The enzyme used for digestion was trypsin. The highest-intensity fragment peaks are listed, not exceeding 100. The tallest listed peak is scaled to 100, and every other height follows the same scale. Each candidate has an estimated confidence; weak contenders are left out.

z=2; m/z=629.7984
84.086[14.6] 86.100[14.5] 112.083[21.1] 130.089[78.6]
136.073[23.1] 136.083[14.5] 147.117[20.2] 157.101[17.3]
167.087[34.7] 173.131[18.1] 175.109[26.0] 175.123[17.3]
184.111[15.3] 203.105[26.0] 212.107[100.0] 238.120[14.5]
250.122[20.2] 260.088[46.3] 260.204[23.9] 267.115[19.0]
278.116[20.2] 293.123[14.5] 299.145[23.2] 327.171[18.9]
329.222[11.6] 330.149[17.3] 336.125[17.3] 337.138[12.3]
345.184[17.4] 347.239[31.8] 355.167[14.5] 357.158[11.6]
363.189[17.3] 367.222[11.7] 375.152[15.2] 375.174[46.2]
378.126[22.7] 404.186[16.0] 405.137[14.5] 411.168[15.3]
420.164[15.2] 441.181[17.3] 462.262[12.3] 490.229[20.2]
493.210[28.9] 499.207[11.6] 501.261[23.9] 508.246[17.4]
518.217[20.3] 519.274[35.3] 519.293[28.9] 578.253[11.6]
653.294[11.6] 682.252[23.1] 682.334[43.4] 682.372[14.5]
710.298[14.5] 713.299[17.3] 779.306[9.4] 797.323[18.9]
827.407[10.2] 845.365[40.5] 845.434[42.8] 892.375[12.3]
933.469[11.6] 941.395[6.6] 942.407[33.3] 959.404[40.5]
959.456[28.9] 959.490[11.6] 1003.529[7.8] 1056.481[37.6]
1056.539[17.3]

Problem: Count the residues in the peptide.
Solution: Its length is 11 residues.

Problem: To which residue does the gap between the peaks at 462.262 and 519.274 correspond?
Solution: A residue mass of 57.021, that of glycine (G), matches the observed gap of 57.012.

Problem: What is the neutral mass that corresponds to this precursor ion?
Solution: (m/z − 1.00728) × 2 = 1257.582 Da.

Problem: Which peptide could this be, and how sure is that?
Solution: TTPNYYGDSIK (high)

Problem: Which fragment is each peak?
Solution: y6 682.334, y9 1056.481, y5 519.274, y8-NH3 942.407, y8 959.456, a2 175.109, b2 203.105, y5-H2O 501.261, imm. Y 136.073, y4 462.262, y3-H2O 329.222, y7-H2O 827.407

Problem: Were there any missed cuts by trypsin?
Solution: Missed cleavages: none.